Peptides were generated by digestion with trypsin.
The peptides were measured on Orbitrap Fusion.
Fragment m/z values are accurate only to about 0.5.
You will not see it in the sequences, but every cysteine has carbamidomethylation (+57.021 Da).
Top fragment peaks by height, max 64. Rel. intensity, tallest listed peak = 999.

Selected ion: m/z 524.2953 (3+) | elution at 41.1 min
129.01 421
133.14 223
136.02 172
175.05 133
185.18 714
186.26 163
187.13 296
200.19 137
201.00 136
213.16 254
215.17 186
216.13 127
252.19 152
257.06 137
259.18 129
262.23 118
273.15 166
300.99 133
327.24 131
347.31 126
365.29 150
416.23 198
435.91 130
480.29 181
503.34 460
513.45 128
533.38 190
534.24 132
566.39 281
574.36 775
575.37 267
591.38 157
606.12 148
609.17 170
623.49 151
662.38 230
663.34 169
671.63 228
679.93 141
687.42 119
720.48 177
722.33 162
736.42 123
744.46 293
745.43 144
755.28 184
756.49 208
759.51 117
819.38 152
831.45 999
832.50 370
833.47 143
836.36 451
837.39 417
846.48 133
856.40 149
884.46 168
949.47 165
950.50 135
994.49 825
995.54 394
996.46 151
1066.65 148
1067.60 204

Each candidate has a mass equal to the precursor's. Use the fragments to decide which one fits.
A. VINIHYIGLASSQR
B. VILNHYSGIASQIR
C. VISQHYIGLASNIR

Candidate B, VILNHYSGIASQIR. b and y ions that find a matching peak: 10 for A, 15 for B and 6 for C.

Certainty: high
Peaks accounted for: 136.02 -> immonium Y; 175.05 -> y_1; 185.18 -> a_2; 213.16 -> b_2; 252.19 -> y_4(2+); 416.23 -> y_3; 503.34 -> y_4; 566.39 -> y_10(2+); 574.36 -> y_5; 575.37 -> y_5+i; 623.49 -> y_11(2+); 679.93 -> y_12(2+); 687.42 -> y_6; 736.42 -> y_13(2+); 744.46 -> y_7; 745.43 -> y_7+i; 831.45 -> y_8; 832.50 -> y_8+i; 884.46 -> b_8; 994.49 -> y_9; 995.54 -> y_9+i